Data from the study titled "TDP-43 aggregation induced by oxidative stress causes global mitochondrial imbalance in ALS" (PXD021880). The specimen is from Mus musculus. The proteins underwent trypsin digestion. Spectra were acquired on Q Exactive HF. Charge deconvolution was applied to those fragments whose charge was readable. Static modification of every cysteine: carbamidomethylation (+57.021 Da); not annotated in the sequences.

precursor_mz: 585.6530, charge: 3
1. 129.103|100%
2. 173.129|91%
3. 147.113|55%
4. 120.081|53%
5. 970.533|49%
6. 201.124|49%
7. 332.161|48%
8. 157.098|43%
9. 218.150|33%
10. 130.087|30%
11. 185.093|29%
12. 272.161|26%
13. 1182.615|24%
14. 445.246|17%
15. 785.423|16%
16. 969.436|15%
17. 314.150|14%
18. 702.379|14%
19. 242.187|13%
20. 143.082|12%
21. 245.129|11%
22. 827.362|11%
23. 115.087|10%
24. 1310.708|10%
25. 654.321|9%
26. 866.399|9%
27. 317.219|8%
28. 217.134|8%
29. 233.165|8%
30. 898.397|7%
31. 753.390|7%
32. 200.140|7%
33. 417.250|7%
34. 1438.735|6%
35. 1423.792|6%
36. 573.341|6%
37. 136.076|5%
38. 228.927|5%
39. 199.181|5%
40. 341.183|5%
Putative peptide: SPFLKPDERAPAEVAK [near certain]
PTMs: none
Formula: C79H127N21O24
Theoretical neutral mass: 1753.9363 Da
Precursor mass error: +0.5 ppm
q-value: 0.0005
From protein: Splicing factor, arginine/serine-rich 19 (Scaf1, Q5U4C3)
Peak assignments: 120.081 is Imm-F, 129.103 is y1-H2O, 130.087 is y1-NH3, 147.113 is y1, 157.098 is a2, 185.093 is b2, 200.140 is y2-H2O, 201.124 is y2-NH3, 217.134 is int PF-CO, 218.150 is y2, 242.187 is int LK, 245.129 is int PF, 314.150 is b3-H2O, 317.219 is y3, 332.161 is b3, 341.183 is int KPD, 417.250 is a4, 445.246 is b4, 573.341 is b5, 785.423 is b7, 970.533 is y9, 1182.615 is y11, 1310.708 is y12, 1423.792 is y13, 1438.735 is b13